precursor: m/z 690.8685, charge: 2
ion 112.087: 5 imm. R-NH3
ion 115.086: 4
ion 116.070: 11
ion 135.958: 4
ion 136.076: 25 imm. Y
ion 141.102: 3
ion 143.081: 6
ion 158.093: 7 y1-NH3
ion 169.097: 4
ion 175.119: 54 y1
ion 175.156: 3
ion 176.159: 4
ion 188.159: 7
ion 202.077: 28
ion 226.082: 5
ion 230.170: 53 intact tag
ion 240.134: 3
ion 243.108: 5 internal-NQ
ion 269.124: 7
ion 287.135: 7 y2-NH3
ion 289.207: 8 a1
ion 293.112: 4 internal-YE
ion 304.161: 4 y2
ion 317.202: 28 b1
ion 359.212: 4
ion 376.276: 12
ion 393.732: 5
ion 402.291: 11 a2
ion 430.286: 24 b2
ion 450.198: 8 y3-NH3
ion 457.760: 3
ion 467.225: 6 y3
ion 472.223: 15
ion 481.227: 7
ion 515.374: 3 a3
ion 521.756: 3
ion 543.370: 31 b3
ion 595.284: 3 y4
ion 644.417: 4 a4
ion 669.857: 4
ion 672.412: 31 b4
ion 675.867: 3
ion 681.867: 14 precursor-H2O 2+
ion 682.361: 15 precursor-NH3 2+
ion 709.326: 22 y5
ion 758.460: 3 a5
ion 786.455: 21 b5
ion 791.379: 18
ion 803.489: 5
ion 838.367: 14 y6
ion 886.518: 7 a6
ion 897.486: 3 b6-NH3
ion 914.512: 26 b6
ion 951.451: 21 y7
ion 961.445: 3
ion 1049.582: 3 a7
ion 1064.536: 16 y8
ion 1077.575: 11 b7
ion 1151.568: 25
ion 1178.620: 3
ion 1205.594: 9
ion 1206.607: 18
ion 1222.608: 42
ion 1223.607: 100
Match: (tmt)-SIIENQYER
Match probability: 99%
Calculated monoisotopic mass: 1379.7248 Da; Matched intensity: 57%; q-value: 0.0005

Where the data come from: The sample derives from Chryseobacterium sp. P567. Sample conditions: strain: WX1; material: cells; time: 24 h; medium: doxycycline degradation medium. Protease: trypsin. Fragment spectra were generated by HCD and measured on Orbitrap Exploris 480.